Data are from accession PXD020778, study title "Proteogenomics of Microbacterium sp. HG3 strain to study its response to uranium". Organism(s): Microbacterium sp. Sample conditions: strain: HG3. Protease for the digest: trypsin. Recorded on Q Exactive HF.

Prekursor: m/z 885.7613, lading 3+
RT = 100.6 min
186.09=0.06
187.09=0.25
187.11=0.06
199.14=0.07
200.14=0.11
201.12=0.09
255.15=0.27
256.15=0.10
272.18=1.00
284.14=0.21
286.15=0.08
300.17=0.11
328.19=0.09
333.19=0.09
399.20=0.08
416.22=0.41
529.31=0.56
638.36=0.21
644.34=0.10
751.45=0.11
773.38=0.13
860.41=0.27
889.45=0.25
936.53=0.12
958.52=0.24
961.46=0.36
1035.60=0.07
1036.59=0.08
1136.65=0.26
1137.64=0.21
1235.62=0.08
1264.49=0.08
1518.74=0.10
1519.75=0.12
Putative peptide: WIEFDEEREVFTLTSEDLPSGR (prob. 90%)
Theoretical neutral mass: 2654.2500 Da; Precursor error: +4.5 ppm; Explained intensity: 48%; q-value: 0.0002; Order not fixed by the main ion series: W1-I2, E3-L13, P19-R22
Fragment ions:
| m/z | ion |
|---|---|
| 416.22 | y4+ |
| 529.31 | y5+ |
| 644.34 | y6+ |
| 773.38 | y7+ |
| 860.41 | y8+ |
| 961.46 | y9+ |
| 300.17 | b2+ |
| 399.20 | y4-NH3+ |
| 272.18 | a2+ |
| 286.15 | internal ER |